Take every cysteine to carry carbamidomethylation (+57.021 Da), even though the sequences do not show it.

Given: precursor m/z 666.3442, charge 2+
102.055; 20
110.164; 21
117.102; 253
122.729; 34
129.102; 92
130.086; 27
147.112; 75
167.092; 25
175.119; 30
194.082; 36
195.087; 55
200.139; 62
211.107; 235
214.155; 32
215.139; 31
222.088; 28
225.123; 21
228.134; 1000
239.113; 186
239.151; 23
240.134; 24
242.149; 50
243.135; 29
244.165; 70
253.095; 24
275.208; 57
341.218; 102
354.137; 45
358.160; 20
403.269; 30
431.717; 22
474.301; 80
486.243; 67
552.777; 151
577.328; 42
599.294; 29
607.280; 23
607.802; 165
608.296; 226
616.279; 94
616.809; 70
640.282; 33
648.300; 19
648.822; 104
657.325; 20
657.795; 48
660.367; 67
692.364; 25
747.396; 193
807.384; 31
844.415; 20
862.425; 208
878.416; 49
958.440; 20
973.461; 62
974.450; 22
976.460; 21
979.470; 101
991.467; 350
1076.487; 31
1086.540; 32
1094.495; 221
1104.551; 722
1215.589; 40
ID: VQIEDSGEAQKK (confidence 99%)
Precursor mass error: +0.7 ppm
Explained intensity: 70%
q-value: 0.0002
Measured neutral mass: 1330.674 Da
Residues the ladder does not order: G7-E8
Ions assigned:
* 228.134 = b2
* 1104.551 = y10
* 991.467 = y9
* 211.107 = b2-NH3
* 608.296 = y11-NH3 2+
* 862.425 = y8
* 747.396 = y7
* 607.802 = y11-H2O 2+
* 552.777 = y10 2+
* 341.218 = b3
* 129.102 = y1-H2O
* 474.301 = y4
* 147.112 = y1
* 616.809 = y11 2+
* 660.367 = y6
* 200.139 = a2
* 973.461 = y9-H2O
* 275.208 = y2
* 242.149 = internal QI
* 1215.589 = y11-NH3
* 214.155 = internal QI-CO
* 1086.540 = y10-H2O
* 215.139 = internal IE-CO
* 403.269 = y3
* 243.135 = internal IE
* 130.086 = y1-NH3
* 431.717 = y8 2+
* 225.123 = internal IE-H2O
* 358.160 = internal IED
* 844.415 = y8-H2O
* 102.055 = immonium E
Likely also present: THDTADDTTLSR (2+, m/z 666.80): y1 175.119, b2 239.113, y5 577.328, y7 807.384, y8 878.416, y9 979.470, y10 1094.495

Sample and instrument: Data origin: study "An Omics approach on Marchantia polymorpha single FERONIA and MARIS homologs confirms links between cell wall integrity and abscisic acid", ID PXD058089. Sample origin: Marchantia polymorpha. Sample conditions: run type: fraction series; material: thallus with rhizoids; pooled conditions: Tak-1, Tak-2, Mpfer-1, Mpmri-1; extract: strong cation exchange fractionation; fraction: SCX fraction 5. Digestion enzyme: trypsin. Tandem mass spectra were obtained on Q Exactive Plus by means of HCD fragmentation.